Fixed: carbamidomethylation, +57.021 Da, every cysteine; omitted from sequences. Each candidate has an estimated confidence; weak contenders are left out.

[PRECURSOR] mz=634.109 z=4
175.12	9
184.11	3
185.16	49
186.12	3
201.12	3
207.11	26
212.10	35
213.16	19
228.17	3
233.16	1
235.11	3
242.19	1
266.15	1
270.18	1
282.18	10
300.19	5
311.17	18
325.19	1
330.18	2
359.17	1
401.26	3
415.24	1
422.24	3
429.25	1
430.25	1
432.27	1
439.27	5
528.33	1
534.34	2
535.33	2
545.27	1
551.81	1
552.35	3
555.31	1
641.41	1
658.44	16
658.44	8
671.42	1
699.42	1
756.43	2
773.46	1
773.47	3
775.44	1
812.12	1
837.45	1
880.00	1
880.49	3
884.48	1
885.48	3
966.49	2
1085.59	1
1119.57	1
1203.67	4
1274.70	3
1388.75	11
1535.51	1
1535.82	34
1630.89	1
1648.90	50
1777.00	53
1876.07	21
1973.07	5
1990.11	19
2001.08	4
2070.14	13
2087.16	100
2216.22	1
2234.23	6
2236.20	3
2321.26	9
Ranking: {"VLSFPNVKLFNATTVEDLITRR": "99%"}
Elemental formula: C115H189N31O33
Monoisotopic mass: 2532.4064 Da
Intensity explained: 92%
Cleavages seen: 17 of 21
Organism: Verticillium dahliae
Residues whose order the peaks leave open: T14-E16, T20-R21
Peak assignments: 175.12: y1 +R, 432.27: y3 +TR, 658.44: y5 +LI, 773.46: y6 +D, 551.81: y9++ +TVE, 1203.67: y10 +T, 1274.70: y11 +A, 1388.75: y12 +N, 1535.82: y13 +F, 1648.90: y14 +L, 1777.00: y15 +K, 1876.07: y16 +V, 1990.11: y17 +N, 2087.16: y18 +P, 2234.23: y19 +F, 2321.26: y20 +S, 812.12: y21+++ +L, 213.16: b2 +VL, 300.19: b3 +S, 415.24: y3-NH3, 528.33: y4-NH3, 641.41: y5-NH3, 756.43: y6-NH3, 885.48: y7-NH3, 1085.59: y9-NH3, 1630.89: y14-H2O, 880.00: y15-H2O++, 880.49: y15-NH3++, 1973.07: y17-NH3, 2070.14: y18-NH3, 2216.22: y19-H2O, 282.18: b3-H2O, 429.25: b4-H2O, 185.16: a2, 184.11: int PN-CO, 201.12: int LS, 207.11: int SF-CO, 212.10: int PN, 228.17: int VK, 235.11: int SF, 242.19: int KL, 311.17: int PNV, 359.17: int FPN, 439.27: int PNVK, 552.35: int PNVKL, 699.42: int PNVKLF

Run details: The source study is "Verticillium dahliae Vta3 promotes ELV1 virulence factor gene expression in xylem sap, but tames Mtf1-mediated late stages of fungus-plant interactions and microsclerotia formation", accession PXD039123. Species: Verticillium dahliae JR2. The sample: strain: JR2; material: mycelium; medium: potato dextrose medium; time: 5 days growth; extract: GFP-Trap pull-down eluate. Proteins were proteolysed with trypsin. Measured on Q Exactive HF. The peak lists were processed by MaxQuant, which moves fragments of known charge to their 1+ m/z.